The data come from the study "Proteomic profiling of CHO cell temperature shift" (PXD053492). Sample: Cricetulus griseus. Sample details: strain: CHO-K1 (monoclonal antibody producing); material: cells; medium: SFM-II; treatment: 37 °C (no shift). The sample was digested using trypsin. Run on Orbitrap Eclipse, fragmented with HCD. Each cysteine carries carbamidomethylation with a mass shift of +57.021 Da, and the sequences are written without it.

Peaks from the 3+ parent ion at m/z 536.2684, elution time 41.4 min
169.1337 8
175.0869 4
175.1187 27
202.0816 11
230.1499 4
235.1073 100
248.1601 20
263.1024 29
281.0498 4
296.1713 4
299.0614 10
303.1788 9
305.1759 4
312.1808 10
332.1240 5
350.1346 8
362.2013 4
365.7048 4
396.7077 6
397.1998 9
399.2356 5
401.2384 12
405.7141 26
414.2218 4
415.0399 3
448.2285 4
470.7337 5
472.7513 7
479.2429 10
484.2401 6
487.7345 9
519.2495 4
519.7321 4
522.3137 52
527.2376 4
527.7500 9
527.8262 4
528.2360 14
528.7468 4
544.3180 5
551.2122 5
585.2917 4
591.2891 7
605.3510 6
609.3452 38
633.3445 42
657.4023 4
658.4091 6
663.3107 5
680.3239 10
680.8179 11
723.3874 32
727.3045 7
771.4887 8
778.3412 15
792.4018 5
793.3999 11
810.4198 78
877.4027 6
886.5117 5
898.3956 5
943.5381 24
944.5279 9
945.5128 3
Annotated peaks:
248.1601 y2 +TK
663.3107 y5 +WND
778.3412 y6 +D
877.4027 y7 +V
487.7345 y8++ +P
399.2356 b3 +IER
633.3445 b5 +PH
365.7048 b6++ +P
472.7513 b8++ +VD
680.3239 b11++ +WND
230.1499 y2-H2O
605.3510 a5
ID: IERPHPVDWNDTK, 99%
Neutral mass: 1605.783 Da; Residues the ladder does not order: I1-R3, P4-H5, W9-D11, T12-K13